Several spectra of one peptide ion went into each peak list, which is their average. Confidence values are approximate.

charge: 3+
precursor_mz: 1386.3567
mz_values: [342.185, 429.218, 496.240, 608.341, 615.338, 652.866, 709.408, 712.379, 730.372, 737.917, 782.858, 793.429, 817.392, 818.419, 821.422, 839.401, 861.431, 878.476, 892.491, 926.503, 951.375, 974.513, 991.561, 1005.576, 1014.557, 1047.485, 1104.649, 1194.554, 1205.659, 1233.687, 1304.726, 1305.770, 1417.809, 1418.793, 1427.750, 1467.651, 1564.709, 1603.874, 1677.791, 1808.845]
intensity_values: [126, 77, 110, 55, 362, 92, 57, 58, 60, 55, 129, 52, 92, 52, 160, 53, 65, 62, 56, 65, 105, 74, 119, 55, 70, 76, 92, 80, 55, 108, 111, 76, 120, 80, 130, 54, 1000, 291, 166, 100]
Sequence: VPSNPIAQALLEALGEPM(+15.99)LSTSLMLPGSEFTESDPEEIK
Match confidence: leaning
Lower-ranked matches: VPSNPIAQALLEALGEPMLSTSLM(+15.99)LPGSEFTESDPEEIK, doubtful
From protein: Uncharacterized protein YciO (yciO, P0AFR4); Taxon: Escherichia coli
Ion assignments (best match):
internal MLP	342.185
b6+	608.341
y5+	615.338
y14++	782.858
y7+	817.392
y15++	839.401
b9+	878.476
b10+	991.561
y9+	1047.485
b11+	1104.649
y10+	1194.554
b12+	1233.687
b13+	1304.726
b14+	1417.809
b14+ isotope	1418.793
y13+	1467.651
y14+	1564.709
b16+	1603.874
y15+	1677.791
y16+	1808.845

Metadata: The sample derives from Escherichia coli. The technique used to fragment the peptides was HCD.